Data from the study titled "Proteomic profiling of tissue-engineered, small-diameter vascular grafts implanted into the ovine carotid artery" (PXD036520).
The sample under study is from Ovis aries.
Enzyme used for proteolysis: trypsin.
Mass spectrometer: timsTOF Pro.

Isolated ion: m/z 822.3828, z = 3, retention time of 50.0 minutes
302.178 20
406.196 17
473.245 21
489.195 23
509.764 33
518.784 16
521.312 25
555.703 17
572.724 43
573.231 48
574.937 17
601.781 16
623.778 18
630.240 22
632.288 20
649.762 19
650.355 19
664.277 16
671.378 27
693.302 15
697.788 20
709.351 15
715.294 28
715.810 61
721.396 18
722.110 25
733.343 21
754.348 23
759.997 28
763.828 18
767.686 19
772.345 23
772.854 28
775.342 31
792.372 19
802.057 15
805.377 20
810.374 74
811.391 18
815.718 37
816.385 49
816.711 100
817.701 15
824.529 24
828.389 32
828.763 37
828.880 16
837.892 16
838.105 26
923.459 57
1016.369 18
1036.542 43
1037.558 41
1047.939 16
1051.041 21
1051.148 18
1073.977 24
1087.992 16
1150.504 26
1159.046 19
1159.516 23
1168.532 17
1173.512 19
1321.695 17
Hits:
1) IGNNFM(ox)DGLKDGIILC(cam)EFINK and a calcium ion in place of two protons (+37.947 Da), position not fixed by the fragments 40%
Observed mass: 2464.127 Da
Peaks accounted for: 816.711 precursor-NH3 3+; 810.374 y6; 923.459 y7; 816.385 precursor-H2O 3+; 1036.542 y8; 509.764 y8-H2O 2+; 828.389 b15 2+; 521.312 y4; 650.355 y5; 649.762 b12-H2O 2+; 792.372 y6-H2O; 1016.369 b9; 1321.695 y11; 518.784 y8 2+; 693.302 b6